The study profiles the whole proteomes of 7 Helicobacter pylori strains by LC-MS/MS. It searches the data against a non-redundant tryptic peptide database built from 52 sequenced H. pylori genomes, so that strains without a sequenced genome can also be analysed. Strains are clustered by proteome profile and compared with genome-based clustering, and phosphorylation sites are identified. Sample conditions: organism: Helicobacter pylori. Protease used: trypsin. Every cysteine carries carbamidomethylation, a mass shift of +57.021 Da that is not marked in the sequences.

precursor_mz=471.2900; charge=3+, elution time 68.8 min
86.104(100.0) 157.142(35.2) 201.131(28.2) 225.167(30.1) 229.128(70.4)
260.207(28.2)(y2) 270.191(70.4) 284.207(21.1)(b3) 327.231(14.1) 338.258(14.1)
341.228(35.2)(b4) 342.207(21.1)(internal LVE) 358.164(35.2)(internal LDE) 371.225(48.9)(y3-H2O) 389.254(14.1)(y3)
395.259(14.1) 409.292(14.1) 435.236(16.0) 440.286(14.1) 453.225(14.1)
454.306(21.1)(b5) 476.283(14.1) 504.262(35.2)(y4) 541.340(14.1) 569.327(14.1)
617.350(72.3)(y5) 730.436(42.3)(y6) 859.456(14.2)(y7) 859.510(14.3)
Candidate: AIVGLVEILDELK
Probability correct: 99%
Mods: none; Molecular formula: C65H114N14O20; Backbone bonds with an ion: 9 of 12; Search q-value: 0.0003; Taxon: Helicobacter pylori; Measured neutral mass: 1410.848 Da; Residues whose order the peaks leave open: A1-V3, L12-K13